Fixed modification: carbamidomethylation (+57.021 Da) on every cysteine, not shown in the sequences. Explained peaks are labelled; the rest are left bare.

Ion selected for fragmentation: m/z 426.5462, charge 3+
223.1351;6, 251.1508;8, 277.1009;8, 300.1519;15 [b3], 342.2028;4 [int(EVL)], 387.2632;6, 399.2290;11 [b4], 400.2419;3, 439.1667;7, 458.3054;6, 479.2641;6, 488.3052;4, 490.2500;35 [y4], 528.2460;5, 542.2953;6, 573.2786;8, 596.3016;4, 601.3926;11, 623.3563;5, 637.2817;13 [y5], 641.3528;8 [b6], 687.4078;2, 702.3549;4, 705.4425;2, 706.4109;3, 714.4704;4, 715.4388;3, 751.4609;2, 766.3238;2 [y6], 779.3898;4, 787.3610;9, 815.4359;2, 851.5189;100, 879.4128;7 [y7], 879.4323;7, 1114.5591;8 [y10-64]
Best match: VAEVLEM[Oxidation]PAM[Oxidation]R
How sure: 99%
Calculated monoisotopic mass: 1276.6155 Da
Matched intensity: 31%
Taxon: Xenopus laevis
Stretches of unproven order: V1-E3, P8-R11

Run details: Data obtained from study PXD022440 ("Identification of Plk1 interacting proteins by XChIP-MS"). The sample was taken from Xenopus laevis. Formaldehyde cross-linked nuclei, sonication, immunoprecipitation with anti-Plk1 or pre-immune serum on protein A Sepharose, short SDS-PAGE, in-gel trypsin digestion; nanoRSLC C18 75 cm, 180 min gradient, TripleTOF 4600, DDA top 20 CID. The protease here was trypsin. The mass spectrometer used for acquisition was TripleTOF 4600.